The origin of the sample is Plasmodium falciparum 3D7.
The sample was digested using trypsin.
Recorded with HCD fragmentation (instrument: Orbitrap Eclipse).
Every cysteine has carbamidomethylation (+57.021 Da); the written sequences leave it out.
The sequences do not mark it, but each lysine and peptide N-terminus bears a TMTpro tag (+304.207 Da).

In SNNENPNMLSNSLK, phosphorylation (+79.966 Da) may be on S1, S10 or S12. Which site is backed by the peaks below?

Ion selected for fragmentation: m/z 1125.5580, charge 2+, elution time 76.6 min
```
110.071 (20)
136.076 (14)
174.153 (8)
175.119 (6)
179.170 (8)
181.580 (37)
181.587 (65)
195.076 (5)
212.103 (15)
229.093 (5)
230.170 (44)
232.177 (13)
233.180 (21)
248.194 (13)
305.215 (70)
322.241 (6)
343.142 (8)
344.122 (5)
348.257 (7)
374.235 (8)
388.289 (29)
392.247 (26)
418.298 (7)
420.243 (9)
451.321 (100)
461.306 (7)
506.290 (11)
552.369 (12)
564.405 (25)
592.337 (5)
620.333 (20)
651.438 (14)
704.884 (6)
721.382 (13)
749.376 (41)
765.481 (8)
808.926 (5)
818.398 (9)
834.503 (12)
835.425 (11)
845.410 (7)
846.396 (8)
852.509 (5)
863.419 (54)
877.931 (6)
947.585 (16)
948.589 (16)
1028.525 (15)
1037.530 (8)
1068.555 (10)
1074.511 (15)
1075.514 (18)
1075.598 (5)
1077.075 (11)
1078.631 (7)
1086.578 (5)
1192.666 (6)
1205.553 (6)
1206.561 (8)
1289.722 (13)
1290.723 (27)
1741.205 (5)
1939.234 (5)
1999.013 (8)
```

S10 accounts for y3+ at 651.438 and y4+ at 765.481, which S12 cannot do. b1+ at 392.247, b4+ at 749.376 and b5+ at 863.419: consistent with S10, not with S1. The modification sits at S10, so the peptide is SNNENPNMLS[Phospho]NSLK.

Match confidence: 0.99
Assignments: whole tag = 305.215 | internal-PNM = 343.142 | b1+ = 392.247 | y1+ = 451.321 | b2+ = 506.290 | y2+ = 564.405 | a3+ = 592.337 | b3+ = 620.333 | y3+ = 651.438 | a4+ = 721.382 | b4+ = 749.376 | y4+ = 765.481 | y5-H3PO4+ = 834.503 | a5+ = 835.425 | b5-H2O+ = 845.410 | b5-NH3+ = 846.396 | b5+ = 863.419 | y6-H3PO4+ = 947.585 | y6-H3PO4+ isotope = 948.589 | b7+ = 1074.511 | b7+ isotope = 1075.514 | y7-H3PO4+ = 1078.631 | y8-H3PO4+ = 1192.666 | b8+ = 1205.553 | b8+ isotope = 1206.561 | y9-H3PO4+ = 1289.722